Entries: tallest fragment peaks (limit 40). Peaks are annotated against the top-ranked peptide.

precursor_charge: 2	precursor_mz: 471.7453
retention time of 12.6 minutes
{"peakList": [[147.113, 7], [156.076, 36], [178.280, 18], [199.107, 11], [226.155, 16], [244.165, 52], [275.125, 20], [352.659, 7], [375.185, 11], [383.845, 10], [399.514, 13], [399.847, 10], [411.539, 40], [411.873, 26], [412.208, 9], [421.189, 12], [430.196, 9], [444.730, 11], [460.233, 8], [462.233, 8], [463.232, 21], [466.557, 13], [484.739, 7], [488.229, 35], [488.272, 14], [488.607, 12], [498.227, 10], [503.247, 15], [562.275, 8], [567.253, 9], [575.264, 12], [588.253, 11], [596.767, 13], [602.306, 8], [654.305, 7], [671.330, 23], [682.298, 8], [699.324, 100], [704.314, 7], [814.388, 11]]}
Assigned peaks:
147.113,y1+
226.155,y2-H2O+
244.165,y2+
460.233,a4+
463.232,precursor-NH3++
488.229,b4+
671.330,a6+
682.298,b6-NH3+
699.324,b6+
First choice: REAMPNPK
Confidence: fairly high
Molecular formula: C39H67N13O12S; Calculated monoisotopic mass: 941.4753 Da; Error: +0.8 ppm; Share of listed intensity explained: 40%; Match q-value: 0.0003; From protein: Kinesin-like protein KIF23 (KIF23, Q02241); Location: 176-183; Taxon: Homo sapiens; Observed mass: 941.476 Da; Order taken from the database: R1-M4, P5-N6

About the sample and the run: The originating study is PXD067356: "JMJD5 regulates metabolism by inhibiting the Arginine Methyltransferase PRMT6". The study covers Homo sapiens and Mus musculus. Recorded for this sample: genotype: JMJD5 catalytically dead mutant. The protease here was trypsin. Tandem mass spectra were obtained on Orbitrap Fusion Lumos by means of HCD fragmentation.